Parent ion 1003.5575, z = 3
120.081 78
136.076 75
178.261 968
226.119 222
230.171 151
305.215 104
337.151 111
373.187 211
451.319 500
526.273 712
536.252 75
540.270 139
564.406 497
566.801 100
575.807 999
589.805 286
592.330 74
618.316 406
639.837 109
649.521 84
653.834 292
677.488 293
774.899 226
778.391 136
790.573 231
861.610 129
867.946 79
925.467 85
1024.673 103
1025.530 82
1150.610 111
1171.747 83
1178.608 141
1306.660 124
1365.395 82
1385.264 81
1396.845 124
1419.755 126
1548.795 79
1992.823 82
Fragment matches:
* 451.319 = y1 +K(tmtpro)
* 564.406 = y2 +L
* 677.488 = y3 +L
* 790.573 = y4 +L
* 861.610 = y5 +A
* 1024.673 = y6 +Y
* 1171.747 = y7 +F
* 1396.845 = y9 +PQ
* 592.330 = b3 +(tmtpro)-TAD
* 778.391 = b5 +GE
* 925.467 = b6 +F
* 1178.608 = b9-CH4SO
* 1306.660 = b11-CH4SO
* 1419.755 = b12-CH4SO
* 1548.795 = b13-CH4SO
* 373.187 = int PQF
* 536.252 = int PQFY
* 120.081 = imm. F
* 136.076 = imm. Y
* 305.215 = intact tag
Best match: (tmtpro)-TADGEFM(ox)AVGAIEPQFYALLLK(tmtpro) [high]
Precursor error: +9.3 ppm
Explained intensity: 38%
Bond coverage: 11 of 21
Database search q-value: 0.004
Source protein: Alpha-methylacyl-CoA racemase (Amacr, O09174)
Neutral mass: 3007.651 Da

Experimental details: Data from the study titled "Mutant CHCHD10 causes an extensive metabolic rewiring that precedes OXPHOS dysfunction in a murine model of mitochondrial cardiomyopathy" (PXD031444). Source organism: Mus musculus. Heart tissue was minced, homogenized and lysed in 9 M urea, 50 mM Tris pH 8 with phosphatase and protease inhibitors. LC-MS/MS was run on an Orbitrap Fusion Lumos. Sample details: material: heart. The proteins underwent trypsin digestion. Precursors were fragmented using HCD; instrument: Orbitrap Fusion Lumos.